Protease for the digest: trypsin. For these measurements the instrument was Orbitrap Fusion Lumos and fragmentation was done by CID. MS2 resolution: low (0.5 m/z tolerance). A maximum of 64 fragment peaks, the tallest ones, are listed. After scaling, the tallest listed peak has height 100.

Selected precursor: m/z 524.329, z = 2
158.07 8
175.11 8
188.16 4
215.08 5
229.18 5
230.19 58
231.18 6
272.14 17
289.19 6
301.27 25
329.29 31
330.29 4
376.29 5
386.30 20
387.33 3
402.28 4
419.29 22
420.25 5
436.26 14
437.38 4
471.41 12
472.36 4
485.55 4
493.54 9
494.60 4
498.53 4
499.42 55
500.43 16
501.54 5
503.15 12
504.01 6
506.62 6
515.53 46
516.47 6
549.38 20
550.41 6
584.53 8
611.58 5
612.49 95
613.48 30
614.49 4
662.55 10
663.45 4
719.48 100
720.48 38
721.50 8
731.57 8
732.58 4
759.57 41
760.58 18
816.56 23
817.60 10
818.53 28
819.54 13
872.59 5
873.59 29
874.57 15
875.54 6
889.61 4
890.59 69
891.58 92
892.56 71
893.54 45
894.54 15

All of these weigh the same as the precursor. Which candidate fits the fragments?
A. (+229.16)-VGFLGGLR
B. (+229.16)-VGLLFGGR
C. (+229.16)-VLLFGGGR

Answer: B
b and y ion matches: 9 for A, 13 for B and 8 for C.

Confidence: 0.99
Peak annotations: y1-NH3 at 158.07; y1 at 175.11; y2-NH3 at 215.08; y3-NH3 at 272.14; y3 at 289.19; a1 at 301.27; b1 at 329.29; b2 at 386.30; b2 M+1 at 387.33; y4-NH3 at 419.29; y4-NH3 M+1 at 420.25; y4 at 436.26; y4 M+1 at 437.38; a3 at 471.41; b3 at 499.42; b3 M+1 at 500.43; precursor-H2O^2 at 515.53; y5 at 549.38; y5 M+1 at 550.41; a4 at 584.53; b4 at 612.49; b4 M+1 at 613.48; y6 at 662.55; y6 M+1 at 663.45; y7 at 719.48; y7 M+1 at 720.48; a5 at 731.57; b5 at 759.57; b5 M+1 at 760.58; b6 at 816.56; b6 M+1 at 817.60; b7 at 873.59; b7 M+1 at 874.57